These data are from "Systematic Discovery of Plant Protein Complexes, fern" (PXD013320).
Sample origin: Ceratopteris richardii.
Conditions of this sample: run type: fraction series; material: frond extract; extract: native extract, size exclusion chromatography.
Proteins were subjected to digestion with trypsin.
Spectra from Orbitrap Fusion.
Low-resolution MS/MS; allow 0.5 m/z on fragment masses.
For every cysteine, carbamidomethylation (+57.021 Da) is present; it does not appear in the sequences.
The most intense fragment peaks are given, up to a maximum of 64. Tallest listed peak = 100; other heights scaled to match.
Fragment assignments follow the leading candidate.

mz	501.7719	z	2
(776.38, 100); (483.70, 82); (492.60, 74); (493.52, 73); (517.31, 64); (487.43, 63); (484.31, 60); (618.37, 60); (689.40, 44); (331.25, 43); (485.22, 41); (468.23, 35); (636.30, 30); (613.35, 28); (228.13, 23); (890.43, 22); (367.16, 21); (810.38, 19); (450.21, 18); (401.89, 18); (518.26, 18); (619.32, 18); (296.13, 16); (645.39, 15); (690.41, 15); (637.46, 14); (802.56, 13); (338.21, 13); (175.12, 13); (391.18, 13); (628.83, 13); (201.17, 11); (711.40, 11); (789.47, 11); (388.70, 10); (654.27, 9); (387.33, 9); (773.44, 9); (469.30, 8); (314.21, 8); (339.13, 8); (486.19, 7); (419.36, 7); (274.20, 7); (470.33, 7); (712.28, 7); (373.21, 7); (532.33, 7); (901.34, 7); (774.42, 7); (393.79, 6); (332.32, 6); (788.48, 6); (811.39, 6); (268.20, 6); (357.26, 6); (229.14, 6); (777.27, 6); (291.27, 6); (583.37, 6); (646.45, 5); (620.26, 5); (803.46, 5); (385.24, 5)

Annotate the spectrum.
175.12 is y1 +R; 274.20 is y2 +V; 331.25 is y3 +G; 517.31 is y4 +W; 618.37 is y5 +T; 689.40 is y6 +A; 802.56 is y7 +I; 401.89 is y7^2; 201.17 is b2 +EA; 385.24 is b4 +IA; 296.13 is b3-H2O; 367.16 is b4-H2O; 468.23 is b5-H2O; 654.27 is b6-H2O; 711.40 is b7-H2O; 810.38 is b8-H2O; 357.26 is a4; 492.60 is parent-H2O^2; 469.30 is b5-H2O 13C; 518.26 is y4 13C; 619.32 is y5 13C; 690.41 is y6 13C; 803.46 is y7 13C; 811.39 is b8-H2O 13C

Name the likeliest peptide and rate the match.
EAIATWGVR (firm)

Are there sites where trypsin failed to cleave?
No missed sites.

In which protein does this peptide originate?
Pyruvate kinase (KP509_25G037800, A0A8T2RPB9), residues 210 to 218.

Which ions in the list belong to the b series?
b2 and b4.